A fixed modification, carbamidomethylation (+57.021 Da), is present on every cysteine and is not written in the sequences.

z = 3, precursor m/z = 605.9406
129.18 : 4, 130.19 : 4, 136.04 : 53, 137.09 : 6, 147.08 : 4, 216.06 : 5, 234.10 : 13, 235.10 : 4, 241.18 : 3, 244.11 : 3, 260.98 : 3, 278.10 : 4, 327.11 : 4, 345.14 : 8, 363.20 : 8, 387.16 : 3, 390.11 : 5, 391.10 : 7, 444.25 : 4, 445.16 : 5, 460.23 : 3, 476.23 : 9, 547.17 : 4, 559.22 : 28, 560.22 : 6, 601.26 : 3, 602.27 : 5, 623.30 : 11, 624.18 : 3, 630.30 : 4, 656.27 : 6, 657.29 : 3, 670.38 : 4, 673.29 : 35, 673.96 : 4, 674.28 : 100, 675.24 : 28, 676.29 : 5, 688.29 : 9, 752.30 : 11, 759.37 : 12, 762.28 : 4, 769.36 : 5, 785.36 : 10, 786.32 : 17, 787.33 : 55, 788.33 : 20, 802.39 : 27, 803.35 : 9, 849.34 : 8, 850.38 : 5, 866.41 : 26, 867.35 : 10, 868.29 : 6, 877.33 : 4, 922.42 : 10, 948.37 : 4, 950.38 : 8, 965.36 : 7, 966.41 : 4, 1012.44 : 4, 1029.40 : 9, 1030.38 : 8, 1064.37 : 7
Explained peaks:
136.04,immonium Y
147.08,y1
216.06,y2-H2O
234.10,y2
241.18,b2-NH3
345.14,y3-H2O
363.20,y3
387.16,b3
444.25,b4
476.23,y4
559.22,b5
560.22,b5 isotope
623.30,y5
624.18,y5 isotope
656.27,b6-H2O
674.28,b6
675.24,b6 isotope
752.30,y6
759.37,a7
769.36,b7-H2O
787.33,b7
788.33,b7 isotope
866.41,y7
867.35,y7 isotope
922.42,a8
950.38,b8
1012.44,y8-NH3
1029.40,y8
1064.37,b9
Best candidate: TREGN[Deamidated]DLYNEM[Oxidation]IESK [0.90]
Modifications: deamidation on N5 and oxidation on M11
Calculated monoisotopic mass: 1814.7993 Da
Mass error: +0.4 ppm
Protein match: ATP synthase subunit beta (atpD, Q10Z38)
Taxon: Trichodesmium erythraeum
Order not shown by the fragments: T1-E3

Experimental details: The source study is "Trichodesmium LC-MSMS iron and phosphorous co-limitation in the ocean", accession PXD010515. The biological material was derived from Trichodesmium erythraeum IMS101. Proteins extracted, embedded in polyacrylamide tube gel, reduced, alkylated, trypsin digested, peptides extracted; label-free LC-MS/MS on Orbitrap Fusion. Sample conditions: strain: IMS101. The digest was prepared with trypsin. Which instrument? Orbitrap Fusion. Fragment masses are of low resolution, good to about 0.5 m/z.